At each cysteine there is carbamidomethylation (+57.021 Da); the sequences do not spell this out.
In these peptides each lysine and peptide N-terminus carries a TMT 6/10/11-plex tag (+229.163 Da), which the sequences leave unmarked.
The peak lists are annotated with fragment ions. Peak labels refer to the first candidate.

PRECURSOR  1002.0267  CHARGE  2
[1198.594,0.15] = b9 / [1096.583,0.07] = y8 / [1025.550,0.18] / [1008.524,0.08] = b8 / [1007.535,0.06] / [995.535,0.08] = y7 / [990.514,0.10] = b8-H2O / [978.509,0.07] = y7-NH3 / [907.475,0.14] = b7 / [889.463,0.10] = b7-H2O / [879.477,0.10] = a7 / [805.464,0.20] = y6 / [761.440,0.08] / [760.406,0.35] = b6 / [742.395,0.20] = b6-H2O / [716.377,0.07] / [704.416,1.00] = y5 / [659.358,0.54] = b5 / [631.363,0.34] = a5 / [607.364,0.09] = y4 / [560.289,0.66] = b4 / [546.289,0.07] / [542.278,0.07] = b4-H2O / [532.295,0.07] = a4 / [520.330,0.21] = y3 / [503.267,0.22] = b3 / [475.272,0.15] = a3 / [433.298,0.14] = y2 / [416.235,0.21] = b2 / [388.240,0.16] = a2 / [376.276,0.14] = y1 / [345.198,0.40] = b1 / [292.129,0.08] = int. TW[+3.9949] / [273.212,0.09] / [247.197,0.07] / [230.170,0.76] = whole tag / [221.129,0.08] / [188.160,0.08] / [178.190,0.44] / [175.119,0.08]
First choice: DASGVTFTW[+3.9949]TPSSGK (fairly high, 90%)
Theoretical neutral mass: 2002.0413 Da | Precursor error: -1.2 ppm | Intensity explained: 84% | Cleavages seen: 14 of 14 | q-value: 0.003 | From protein: Immunoglobulin heavy constant alpha 1 (IGHA1, P01876) | Measured neutral mass: 2002.039 Da | Order taken from the database: none

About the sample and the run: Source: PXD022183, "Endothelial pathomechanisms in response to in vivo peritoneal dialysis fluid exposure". Origin (species): Homo sapiens. Proteolysis was carried out with trypsin. MS2 spectra: HCD, acquired on Q Exactive.